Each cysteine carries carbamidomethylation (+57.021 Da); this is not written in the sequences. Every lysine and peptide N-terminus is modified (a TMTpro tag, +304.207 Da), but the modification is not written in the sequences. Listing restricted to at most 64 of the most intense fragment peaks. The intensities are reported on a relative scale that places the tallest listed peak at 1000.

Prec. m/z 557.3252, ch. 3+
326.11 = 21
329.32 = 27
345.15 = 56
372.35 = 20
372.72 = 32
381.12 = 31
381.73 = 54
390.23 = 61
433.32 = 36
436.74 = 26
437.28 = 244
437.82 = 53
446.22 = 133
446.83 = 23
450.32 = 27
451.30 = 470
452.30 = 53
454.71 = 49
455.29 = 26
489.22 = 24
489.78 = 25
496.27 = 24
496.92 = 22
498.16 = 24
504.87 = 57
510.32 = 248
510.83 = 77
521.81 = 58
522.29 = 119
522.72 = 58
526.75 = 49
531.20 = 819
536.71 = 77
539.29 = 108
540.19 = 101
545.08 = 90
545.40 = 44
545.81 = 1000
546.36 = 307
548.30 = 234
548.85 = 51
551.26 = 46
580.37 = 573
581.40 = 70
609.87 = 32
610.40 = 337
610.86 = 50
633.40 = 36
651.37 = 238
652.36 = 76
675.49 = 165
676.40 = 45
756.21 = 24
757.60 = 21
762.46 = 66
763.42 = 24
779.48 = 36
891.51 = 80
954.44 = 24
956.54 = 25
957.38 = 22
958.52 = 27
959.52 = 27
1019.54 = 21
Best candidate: GLTVSEQAEK
Reliability: 0.99
Runners-up: nothing close
PTMs: only the fixed ones; Elemental formula: C60[13C]14H126N14[15N]4O24; Theoretical neutral mass: 1668.9543 Da; Precursor error: -0.3 ppm; Share of listed intensity explained: 58%; Protein: Alkaline phosphatase (KY5_4199c, A0A291QCJ4); Position in protein: 229-238; Observed mass: 1668.954 Da; Residues whose order the peaks leave open: G1-V4
Peak identities:
326.11 = 21 <?>
329.32 = 27 <?>
345.15 = 56 <?>
372.35 = 20 <?>
372.72 = 32 <?>
381.12 = 31 <?>
381.73 = 54 <?>
390.23 = 61 <?>
433.32 = 36 <y1-H2O>
436.74 = 26 <?>
437.28 = 244 <b6-H2O^2+>
437.82 = 53 <?>
446.22 = 133 <?>
446.83 = 23 <?>
450.32 = 27 <?>
451.30 = 470 <y1>
452.30 = 53 <y1 isotope>
454.71 = 49 <y5^2+>
455.29 = 26 <?>
489.22 = 24 <?>
489.78 = 25 <?>
496.27 = 24 <?>
496.92 = 22 <?>
498.16 = 24 <?>
504.87 = 57 <?>
510.32 = 248 <b7^2+>
510.83 = 77 <?>
521.81 = 58 <?>
522.29 = 119 <?>
522.72 = 58 <?>
526.75 = 49 <?>
531.20 = 819 <?>
536.71 = 77 <?>
539.29 = 108 <y7-NH3^2+ or y7-H2O^2+>
540.19 = 101 <?>
545.08 = 90 <?>
545.40 = 44 <?>
545.81 = 1000 <b8^2+>
546.36 = 307 <?>
548.30 = 234 <y7^2+ or a3>
548.85 = 51 <?>
551.26 = 46 <?>
580.37 = 573 <y2>
581.40 = 70 <y2 isotope>
609.87 = 32 <?>
610.40 = 337 <b9^2+>
610.86 = 50 <?>
633.40 = 36 <y3-H2O>
651.37 = 238 <y3>
652.36 = 76 <y3 isotope>
675.49 = 165 <b4>
676.40 = 45 <b4 isotope>
756.21 = 24 <?>
757.60 = 21 <?>
762.46 = 66 <?>
763.42 = 24 <?>
779.48 = 36 <y4>
891.51 = 80 <b6>
954.44 = 24 <?>
956.54 = 25 <?>
957.38 = 22 <?>
958.52 = 27 <?>
959.52 = 27 <?>
1019.54 = 21 <b7>

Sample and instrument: Organism: Streptomyces formicae. Recorded for this sample: material: whole-cell biomass; medium: SFM agar; time: 5 days growth. The protease here was trypsin. Fragmentation was carried out by CID, with Orbitrap Eclipse as the instrument. Fragments were measured at unit resolution, so match them within 0.5 m/z.